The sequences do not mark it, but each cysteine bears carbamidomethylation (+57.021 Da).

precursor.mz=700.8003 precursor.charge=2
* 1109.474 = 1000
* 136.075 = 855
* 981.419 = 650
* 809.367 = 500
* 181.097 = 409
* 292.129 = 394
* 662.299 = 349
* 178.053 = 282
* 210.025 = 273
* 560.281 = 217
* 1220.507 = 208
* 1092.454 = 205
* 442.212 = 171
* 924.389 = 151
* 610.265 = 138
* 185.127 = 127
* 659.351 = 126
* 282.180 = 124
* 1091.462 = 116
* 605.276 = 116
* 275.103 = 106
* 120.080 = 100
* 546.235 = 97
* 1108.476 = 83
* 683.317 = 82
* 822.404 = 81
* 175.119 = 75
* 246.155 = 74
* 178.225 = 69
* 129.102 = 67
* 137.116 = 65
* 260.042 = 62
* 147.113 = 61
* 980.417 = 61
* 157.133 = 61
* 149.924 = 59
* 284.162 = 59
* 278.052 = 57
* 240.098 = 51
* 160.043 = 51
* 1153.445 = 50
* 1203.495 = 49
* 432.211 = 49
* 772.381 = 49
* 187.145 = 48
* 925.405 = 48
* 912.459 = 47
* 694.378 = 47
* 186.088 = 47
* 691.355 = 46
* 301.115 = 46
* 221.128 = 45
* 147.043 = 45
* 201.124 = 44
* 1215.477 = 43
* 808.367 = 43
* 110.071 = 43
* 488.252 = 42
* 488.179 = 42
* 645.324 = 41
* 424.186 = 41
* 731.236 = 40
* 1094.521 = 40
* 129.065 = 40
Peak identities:
* 120.080 = imm(F)
* 136.075 = imm(Y)
* 185.127 = y1+
* 186.088 = int. QG
* 275.103 = b2-NH3+
* 282.180 = y2+
* 292.129 = b2+
* 301.115 = int. QGD
* 442.212 = y3+
* 546.235 = y9-H2O++
* 605.276 = y4+
* 610.265 = y10-H2O++
* 662.299 = y5+
* 809.367 = y6+
* 924.389 = y7+
* 981.419 = y8+
* 1091.462 = y9-H2O+
* 1092.454 = y9-NH3+
* 1109.474 = y9+
* 1220.507 = y10-NH3+
Best match: YQQGDFGYCPR(+10)
Chance of being right: 0.99
Not ruled out: none found
Mods: a heavy SILAC label on R11
Chemical formula: C55[13C]6H83N13[15N]4O19S
Monoisotopic mass: 1399.5855 Da
Cleavages seen: 9 of 10
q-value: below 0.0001
Protein: Casein kinase II subunit beta (CSNK2B, P67870)
Location: 101-111

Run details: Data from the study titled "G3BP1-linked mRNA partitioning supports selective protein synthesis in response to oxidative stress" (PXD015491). Species of origin: Homo sapiens. Conditions of this sample: strain: PC-3; material: cells; extract: streptavidin pull-down of APEX-biotinylated proteins; silac mix: light empty-vector APEX control and heavy APEX-G3BP1. Cleaved with trypsin. Fragmentation: HCD; instrument: Orbitrap Fusion Lumos.